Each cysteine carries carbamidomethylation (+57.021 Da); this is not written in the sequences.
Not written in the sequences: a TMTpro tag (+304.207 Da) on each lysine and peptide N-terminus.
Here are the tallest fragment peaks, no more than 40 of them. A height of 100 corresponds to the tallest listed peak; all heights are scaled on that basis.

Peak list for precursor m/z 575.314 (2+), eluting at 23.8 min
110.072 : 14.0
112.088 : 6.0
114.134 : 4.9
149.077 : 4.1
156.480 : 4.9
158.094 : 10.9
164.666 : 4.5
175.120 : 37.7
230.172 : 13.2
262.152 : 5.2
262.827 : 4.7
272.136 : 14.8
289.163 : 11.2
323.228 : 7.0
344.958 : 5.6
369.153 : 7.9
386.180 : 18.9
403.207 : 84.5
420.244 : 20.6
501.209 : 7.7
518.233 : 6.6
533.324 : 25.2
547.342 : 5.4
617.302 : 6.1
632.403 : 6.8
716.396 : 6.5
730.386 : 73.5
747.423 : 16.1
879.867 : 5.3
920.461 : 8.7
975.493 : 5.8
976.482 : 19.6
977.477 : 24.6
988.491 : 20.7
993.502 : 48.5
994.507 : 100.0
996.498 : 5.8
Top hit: DLVDNNR
Conf.: 99%
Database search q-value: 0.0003 | Protein: Ras-specific guanine nucleotide-releasing factor 1 (Rasgrf1, P27671) | Residues: 880-886 | Neutral mass: 1148.613 Da
Peak assignments: R-NH3 immonium (112.09), y1-NH3 (158.09), y1 (175.12), y2-NH3 (272.14), y2 (289.16), y3-NH3 (386.18), y3 (403.21), b1 (420.24), y4-NH3 (501.21), y4 (518.23), b2 (533.32), y5 (617.30), b3 (632.40), y6 (730.39), b4 (747.42)

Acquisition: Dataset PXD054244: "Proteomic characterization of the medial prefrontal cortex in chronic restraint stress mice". This one is from Mus musculus. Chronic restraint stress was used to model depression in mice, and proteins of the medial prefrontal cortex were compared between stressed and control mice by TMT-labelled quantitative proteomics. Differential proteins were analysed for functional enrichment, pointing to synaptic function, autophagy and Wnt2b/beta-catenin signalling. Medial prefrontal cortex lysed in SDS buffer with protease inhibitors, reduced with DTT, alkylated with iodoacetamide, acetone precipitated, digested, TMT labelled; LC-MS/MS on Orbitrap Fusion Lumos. The sample: material: medial prefrontal cortex. Proteins were digested with trypsin. The spectra were recorded on Orbitrap Fusion Lumos.